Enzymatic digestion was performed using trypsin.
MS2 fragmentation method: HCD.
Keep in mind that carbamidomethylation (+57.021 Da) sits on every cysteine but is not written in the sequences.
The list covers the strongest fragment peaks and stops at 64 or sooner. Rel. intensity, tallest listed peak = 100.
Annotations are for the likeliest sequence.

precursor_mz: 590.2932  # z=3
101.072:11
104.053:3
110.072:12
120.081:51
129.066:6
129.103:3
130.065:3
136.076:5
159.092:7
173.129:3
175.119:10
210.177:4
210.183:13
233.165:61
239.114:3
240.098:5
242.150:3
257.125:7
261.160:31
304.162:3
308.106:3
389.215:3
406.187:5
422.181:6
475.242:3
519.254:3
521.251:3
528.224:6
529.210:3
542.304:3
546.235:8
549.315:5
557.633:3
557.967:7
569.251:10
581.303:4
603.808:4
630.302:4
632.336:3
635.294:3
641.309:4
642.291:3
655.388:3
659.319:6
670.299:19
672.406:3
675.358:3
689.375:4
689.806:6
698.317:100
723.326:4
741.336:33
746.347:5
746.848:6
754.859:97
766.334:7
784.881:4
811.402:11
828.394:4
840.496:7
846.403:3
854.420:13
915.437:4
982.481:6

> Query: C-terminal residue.
The residue is arginine (R).

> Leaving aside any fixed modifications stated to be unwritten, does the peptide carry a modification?
No modifications to list.

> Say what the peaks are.
y11++ = 698.317, y12++ = 754.859, a2 = 233.165, F immonium = 120.081, b2 = 261.160, y13++ = 811.402, y1 = 175.119, y6 = 766.334, y11-NH3++ = 689.806, y12-NH3++ 13C = 746.848, y3 = 422.181, y12-NH3++ = 746.347, internal PNRFD = 630.302, y5 = 635.294, y4 = 521.251, M immonium = 104.053

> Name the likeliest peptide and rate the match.
FILPNRFDMNVCSR
Estimated confidence: 99%
Probable second peptide in the scan: QAQSMIQQLATYCAR [z=3] - y3 = 406.187, b5 = 546.235, y4 = 569.251, b6 = 659.319, y5 = 670.299, y6 = 741.336, y7 = 854.420, b8 = 915.437, y8 = 982.481